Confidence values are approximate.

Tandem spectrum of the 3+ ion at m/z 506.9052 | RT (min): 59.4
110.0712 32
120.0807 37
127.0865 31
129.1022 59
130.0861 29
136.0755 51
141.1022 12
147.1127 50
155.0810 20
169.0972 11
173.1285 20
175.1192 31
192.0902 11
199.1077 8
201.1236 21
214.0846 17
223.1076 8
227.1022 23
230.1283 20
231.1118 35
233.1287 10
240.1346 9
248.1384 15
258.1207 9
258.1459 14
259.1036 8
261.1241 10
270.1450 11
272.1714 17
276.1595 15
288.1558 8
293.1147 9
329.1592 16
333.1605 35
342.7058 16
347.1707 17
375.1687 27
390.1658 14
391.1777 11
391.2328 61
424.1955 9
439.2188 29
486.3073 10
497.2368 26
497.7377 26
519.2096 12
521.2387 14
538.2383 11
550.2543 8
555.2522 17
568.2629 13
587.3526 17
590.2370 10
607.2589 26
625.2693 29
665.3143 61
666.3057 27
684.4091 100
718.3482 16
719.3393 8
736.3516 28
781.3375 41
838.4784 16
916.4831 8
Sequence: SAHQNSLPYNMEK [high, 99%]
Formula: C64H99N19O22S
Bond coverage: 7 of 12
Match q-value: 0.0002
From protein: Transport and Golgi organization protein 1 homolog (Mia3, Q8BI84)
Location: 942-954
Protein's organism: Mus musculus
Observed mass: 1517.694 Da
Order not shown by the fragments: S1-Q4, P8-Y9, N10-M11
Ions assigned: 110.0712 = imm H, 129.1022 = y1-H2O, 130.0861 = y1-NH3, 136.0755 = imm Y, 147.1127 = y1, 258.1459 = y2-H2O, 261.1241 = y4²⁺, 276.1595 = y2, 375.1687 = int. PYN, 390.1658 = y3-NH3, 391.1777 = y6²⁺, 424.1955 = b4, 521.2387 = y4, 538.2383 = b5, 607.2589 = b6-H2O, 625.2693 = b6
Likely interfering peptide: SSGPPTTIPR [z=2] - 175.1192 = y1, 272.1714 = y2, 486.3073 = y4, 587.3526 = y5, 684.4091 = y6, 838.4784 = y8

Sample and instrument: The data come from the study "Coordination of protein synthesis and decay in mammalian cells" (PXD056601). Sample species: Mus musculus. The peptides result from digestion with trypsin. Run on Orbitrap Exploris 480, fragmented with HCD.